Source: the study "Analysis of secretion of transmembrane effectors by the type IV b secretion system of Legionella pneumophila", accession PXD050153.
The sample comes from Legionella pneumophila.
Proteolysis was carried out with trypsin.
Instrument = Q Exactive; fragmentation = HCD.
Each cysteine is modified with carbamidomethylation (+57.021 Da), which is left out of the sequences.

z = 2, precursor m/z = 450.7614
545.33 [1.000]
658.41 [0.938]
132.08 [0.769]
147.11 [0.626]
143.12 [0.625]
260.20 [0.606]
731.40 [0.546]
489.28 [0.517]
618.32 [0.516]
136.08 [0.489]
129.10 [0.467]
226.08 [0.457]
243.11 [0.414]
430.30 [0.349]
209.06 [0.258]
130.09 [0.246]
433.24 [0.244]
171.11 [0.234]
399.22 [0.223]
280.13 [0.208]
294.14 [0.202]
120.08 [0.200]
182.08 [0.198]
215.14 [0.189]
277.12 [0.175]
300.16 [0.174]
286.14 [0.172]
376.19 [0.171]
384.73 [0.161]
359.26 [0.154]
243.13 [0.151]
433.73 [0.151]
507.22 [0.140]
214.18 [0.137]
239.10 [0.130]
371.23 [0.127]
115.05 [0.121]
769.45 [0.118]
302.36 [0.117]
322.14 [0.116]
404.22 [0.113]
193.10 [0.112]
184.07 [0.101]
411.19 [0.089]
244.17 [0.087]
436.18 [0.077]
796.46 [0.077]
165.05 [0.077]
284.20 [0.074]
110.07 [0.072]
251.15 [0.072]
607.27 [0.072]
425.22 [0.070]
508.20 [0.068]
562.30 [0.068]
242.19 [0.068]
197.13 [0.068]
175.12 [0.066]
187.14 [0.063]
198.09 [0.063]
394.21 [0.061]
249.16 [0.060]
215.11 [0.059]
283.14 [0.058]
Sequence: NQLDAVLK [high]
Modified residues: none
Monoisotopic mass: 899.5076 Da
Precursor error: +0.7 ppm
Explained intensity: 43%
Cleavages seen: 6 of 7
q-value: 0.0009
Neutral mass: 899.508 Da
Stretches of unproven order: N1-Q2
What each peak is: 147.11 = y1 | 260.20 = y2 | 359.26 = y3 | 430.30 = y4 | 545.33 = y5 | 658.41 = y6 | 243.11 = b2 | 129.10 = y1-18 | 130.09 = y1-17 | 242.19 = y2-18 | 769.45 = y7-17 | 384.73 = y7-18^2+ | 226.08 = b2-17 | 215.11 = a2 | 284.20 = internal AVL | 286.14 = internal DAV | 300.16 = internal LDA | 399.22 = internal LDAV